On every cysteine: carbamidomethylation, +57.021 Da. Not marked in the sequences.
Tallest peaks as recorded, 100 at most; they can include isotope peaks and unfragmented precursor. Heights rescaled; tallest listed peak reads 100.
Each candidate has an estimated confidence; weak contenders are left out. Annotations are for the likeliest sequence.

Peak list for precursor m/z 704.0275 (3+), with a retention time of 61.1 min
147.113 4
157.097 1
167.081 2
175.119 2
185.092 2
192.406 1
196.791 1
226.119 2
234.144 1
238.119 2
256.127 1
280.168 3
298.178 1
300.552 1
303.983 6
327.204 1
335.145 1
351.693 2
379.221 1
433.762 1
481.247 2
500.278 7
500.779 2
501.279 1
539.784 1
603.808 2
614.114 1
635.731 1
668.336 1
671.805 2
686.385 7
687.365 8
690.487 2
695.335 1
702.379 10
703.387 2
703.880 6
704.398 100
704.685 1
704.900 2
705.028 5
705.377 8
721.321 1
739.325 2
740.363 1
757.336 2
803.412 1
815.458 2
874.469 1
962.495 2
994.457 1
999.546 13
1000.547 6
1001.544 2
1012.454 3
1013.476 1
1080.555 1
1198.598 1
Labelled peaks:
* 147.113 = y1 +K
* 234.144 = y2 +S
* 702.379 = y8
* 351.693 = y8^2+
* 815.458 = y9 +L
* 999.546 = y11 +PS
* 500.278 = y11^2+
* 757.336 = b7
* 1012.454 = b10 +PSA
* 739.325 = b7-18
* 994.457 = b10-18
* 157.097 = int(GV)
* 167.081 = int(PS-18)
* 185.092 = int(PS)
* 226.119 = int(PQ)
* 238.119 = int(PSA-18)
* 256.127 = int(PSA)
* 280.168 = int(PSL-18)
* 298.178 = int(PSL)
* 500.779 = y11^2+ iso1
* 501.279 = y11^2+ iso2
* 703.387 = y8 iso1
* 1000.547 = y11 iso1
* 1001.544 = y11 iso2
Match: EEPQSSVPSAVPSLPAGSGVSK [probable]
Modified residues: none
Elemental formula: C90H148N24O34
Calculated mass: 2109.0590 Da
Error: +0.8 ppm
Share of listed intensity explained: 29%
Bond coverage: 7 of 21

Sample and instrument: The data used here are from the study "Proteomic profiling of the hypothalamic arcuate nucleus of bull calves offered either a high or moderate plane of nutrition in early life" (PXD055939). Origin (species): Bos taurus. The digestion used trypsin. MS instrument: Q Exactive HF | fragmentation: HCD.